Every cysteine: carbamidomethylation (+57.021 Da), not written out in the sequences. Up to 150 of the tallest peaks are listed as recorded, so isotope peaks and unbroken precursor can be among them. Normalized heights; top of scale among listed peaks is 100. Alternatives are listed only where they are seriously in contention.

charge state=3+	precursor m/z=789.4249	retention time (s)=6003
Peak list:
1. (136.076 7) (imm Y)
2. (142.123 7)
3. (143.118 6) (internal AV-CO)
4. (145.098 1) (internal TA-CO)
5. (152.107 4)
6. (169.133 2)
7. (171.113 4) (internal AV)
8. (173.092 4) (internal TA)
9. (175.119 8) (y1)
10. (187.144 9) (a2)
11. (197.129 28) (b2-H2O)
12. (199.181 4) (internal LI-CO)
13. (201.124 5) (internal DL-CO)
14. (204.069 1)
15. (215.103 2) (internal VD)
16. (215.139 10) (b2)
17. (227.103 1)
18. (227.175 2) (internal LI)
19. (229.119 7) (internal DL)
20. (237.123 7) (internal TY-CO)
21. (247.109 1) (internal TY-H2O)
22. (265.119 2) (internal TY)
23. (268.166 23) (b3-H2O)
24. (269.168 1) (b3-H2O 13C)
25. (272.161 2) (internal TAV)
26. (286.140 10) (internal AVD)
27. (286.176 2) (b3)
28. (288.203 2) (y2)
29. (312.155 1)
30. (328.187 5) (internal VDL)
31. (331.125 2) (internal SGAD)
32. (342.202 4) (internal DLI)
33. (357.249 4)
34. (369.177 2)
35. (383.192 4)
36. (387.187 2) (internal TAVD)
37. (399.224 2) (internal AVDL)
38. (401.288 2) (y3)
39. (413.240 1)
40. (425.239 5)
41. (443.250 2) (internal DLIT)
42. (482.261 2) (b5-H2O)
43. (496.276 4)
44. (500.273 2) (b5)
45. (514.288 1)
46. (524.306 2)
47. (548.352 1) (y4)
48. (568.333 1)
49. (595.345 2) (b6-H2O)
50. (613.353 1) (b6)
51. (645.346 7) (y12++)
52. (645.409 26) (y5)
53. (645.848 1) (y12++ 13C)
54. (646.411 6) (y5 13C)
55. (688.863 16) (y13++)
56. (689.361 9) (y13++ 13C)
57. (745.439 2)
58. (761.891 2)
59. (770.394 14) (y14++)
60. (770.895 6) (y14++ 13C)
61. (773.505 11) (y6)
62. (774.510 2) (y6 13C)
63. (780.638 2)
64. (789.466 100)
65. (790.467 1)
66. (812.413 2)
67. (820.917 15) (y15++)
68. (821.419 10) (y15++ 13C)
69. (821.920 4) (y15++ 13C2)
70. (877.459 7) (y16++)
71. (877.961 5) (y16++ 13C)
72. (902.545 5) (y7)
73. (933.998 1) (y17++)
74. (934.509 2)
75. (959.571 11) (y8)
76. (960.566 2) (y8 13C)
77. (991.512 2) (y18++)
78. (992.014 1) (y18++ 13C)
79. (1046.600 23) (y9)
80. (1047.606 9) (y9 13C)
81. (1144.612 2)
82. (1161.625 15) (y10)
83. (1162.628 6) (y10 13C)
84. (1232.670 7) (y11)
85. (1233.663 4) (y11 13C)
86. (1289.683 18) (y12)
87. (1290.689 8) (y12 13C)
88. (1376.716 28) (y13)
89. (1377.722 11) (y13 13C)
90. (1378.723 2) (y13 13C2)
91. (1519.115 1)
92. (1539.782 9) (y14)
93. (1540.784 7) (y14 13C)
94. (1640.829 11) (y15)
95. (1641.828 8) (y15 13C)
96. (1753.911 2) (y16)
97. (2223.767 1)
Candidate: LTAVDLITYSGADSGEKPFLLR - high
Molecular formula: C107H172N26O34
Calculated mass: 2365.2529 Da
Precursor error: -0.0 ppm
Backbone bonds with an ion: 20 of 21
Protein: RNA helicase (KK1_014450, A0A151SW63)
Position in protein: 1579-1600
Order not shown by the fragments: L1-T2

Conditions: Biological source: Cajanus cajan. Experimental condition: material: leaf. Digestion enzyme: trypsin. Instrument: Q Exactive HF.